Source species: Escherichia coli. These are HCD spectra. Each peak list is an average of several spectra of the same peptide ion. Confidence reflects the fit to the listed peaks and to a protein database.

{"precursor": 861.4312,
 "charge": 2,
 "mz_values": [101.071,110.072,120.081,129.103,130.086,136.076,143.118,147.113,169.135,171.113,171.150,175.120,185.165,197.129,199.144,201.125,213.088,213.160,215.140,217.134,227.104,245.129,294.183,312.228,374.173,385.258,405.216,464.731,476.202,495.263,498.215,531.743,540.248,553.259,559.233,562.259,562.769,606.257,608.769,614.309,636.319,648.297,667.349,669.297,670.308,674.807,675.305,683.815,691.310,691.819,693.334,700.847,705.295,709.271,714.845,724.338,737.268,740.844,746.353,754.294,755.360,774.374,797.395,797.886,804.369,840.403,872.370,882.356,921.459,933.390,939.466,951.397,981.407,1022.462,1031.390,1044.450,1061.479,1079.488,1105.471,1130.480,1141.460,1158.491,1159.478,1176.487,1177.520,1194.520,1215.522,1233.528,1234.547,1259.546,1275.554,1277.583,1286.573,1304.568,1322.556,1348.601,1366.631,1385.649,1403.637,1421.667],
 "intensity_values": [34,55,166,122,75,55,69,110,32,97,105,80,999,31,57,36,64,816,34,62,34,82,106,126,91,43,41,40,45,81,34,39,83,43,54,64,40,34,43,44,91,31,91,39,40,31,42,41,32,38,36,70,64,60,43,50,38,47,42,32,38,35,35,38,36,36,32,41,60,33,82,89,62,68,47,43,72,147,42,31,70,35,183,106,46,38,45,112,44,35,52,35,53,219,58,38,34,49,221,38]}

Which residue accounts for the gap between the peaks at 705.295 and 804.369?
The gap comes to 99.074. The residue that fits is valine (V), residue mass 99.068.

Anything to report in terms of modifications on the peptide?
Yes, namely a potassium ion in place of a proton on E13.

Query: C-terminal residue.
Residue: lysine (K).

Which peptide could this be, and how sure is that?
* LVVATDTAFVPFEFK with a potassium ion in place of a proton (+37.956 Da); the site is not settled	99%

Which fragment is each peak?
y1 (147.113), y2 (294.183), y5 (705.295), y6 (804.369), y8 (1022.462), y9^2 (562.259), y11^2 (670.308), y13^2 (755.360), b2 (213.160), b3 (312.228), y1-H2O (129.103), y1-NH3 (130.086), y9-H2O^2 (553.259), y11-NH3 (1322.556), y13-H2O^2 (746.353), a2 (185.165), imm. F (120.081), y9^2 M+1 (562.769)

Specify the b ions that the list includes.
b2 and b3.